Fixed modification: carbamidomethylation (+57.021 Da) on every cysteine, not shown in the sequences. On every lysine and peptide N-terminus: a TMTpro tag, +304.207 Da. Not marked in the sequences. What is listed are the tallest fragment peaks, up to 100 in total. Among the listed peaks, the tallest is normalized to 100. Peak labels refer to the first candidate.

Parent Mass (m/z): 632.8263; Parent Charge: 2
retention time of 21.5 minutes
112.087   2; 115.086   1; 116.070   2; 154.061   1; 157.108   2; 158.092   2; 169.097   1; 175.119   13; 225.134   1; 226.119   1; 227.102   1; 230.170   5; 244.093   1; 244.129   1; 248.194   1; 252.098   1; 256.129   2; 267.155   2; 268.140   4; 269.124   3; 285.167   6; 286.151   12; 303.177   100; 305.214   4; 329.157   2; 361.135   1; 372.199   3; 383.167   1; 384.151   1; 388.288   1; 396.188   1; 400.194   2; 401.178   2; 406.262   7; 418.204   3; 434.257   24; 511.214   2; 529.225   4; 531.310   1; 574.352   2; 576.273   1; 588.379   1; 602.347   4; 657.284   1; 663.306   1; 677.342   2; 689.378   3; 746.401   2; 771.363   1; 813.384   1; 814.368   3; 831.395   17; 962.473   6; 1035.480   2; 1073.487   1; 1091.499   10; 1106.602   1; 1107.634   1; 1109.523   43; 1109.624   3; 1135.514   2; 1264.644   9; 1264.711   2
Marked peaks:
mz,ion
175.119,y1
303.177,y2
418.204,y3
576.273,y5
663.306,y6
831.395,y8
434.257,b1
531.310,b2
602.347,b3
689.378,b4
746.401,b5
962.473,b7
157.108,y1-H2O
158.092,y1-NH3
285.167,y2-H2O
286.151,y2-NH3
400.194,y3-H2O
401.178,y3-NH3
813.384,y8-H2O
814.368,y8-NH3
406.262,a1
574.352,a3
1264.644,precursor
169.097,int PA
244.093,int N[Deamidated]Q
256.129,int PAS
361.135,int SGTN[Deamidated]
529.225,int PASGTN[Deamidated]
112.087,immonium R-NH3
305.214,tag ion
Best match: EPASGTN[Deamidated]QR [secure]
Monoisotopic mass: 1263.6380 Da; Error: +0.0 ppm; Bond coverage: 8 of 8; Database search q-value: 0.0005; Species: Mus musculus; Measured neutral mass: 1263.638 Da

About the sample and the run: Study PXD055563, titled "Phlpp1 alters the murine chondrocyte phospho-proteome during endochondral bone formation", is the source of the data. Species: Mus musculus. Cell lysis in SDS/TEAB, S-trap trypsin digestion, TMTpro labelling, basic pH fractionation into 12 concatenated fractions; part analysed as total proteome, rest Fe-NTA phosphopeptide enriched; nanoLC C18 120 min gradient, Orbitrap Eclipse DDA. Conditions of this sample: material: chondrocytes; extract: total protein (unenriched); fraction: 08. Proteins were digested with trypsin.